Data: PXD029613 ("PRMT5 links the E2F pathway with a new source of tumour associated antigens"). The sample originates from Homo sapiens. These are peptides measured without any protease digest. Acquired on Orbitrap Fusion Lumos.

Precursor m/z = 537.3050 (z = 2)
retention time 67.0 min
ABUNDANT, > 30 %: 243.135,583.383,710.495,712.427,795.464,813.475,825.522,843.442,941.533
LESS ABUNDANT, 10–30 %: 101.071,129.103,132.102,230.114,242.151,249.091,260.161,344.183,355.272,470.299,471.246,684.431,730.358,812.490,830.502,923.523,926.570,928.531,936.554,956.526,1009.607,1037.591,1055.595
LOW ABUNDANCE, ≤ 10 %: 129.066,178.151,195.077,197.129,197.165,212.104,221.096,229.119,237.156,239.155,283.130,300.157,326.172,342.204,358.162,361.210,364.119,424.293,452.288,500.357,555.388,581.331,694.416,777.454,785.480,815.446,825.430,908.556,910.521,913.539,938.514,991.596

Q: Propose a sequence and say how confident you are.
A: M[Oxidation]TDPIRILV, probability 0.99

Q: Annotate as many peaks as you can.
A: [(221.096, "a2"), (249.091, "b2"), (326.172, "int. DPI"), (364.119, "b3"), (500.357, "y4"), (710.495, "y6"), (730.358, "b6"), (815.446, "a7"), (825.430, "b7-H2O"), (825.522, "y7"), (843.442, "b7"), (908.556, "y8-H2O"), (926.570, "y8"), (928.531, "a8"), (938.514, "b8-H2O"), (956.526, "b8")]

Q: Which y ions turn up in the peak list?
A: y4, y6, y7 and y8.

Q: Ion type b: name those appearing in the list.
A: b2, b3, b6, b7 and b8.

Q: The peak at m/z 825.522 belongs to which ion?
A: The peak at m/z 825.522 comes from y7, that is, the last 7 residues (DPIRILV), charge 1+.